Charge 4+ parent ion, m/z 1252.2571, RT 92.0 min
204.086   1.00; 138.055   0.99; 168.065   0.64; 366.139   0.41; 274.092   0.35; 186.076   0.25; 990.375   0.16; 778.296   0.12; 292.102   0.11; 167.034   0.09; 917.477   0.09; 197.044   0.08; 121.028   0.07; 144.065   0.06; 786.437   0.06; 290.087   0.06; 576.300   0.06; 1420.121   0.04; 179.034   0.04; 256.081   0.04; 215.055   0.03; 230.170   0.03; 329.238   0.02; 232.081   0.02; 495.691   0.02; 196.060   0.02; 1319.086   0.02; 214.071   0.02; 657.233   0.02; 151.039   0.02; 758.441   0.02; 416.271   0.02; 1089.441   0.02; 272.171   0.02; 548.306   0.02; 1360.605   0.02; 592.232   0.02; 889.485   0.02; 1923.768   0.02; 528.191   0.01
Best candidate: unknown
Neutral mass: 5004.999 Da

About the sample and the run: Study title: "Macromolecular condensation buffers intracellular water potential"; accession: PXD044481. Source species: Mus musculus. Conditions of this sample: material: primary lung fibroblasts; tmt channels: control, hypoosmotic, hyperosmotic, low temperature, high temperature (duplicates) mixed in one run. Cleavage enzyme: trypsin. The instrument in this experiment was Q Exactive; ions were fragmented by HCD.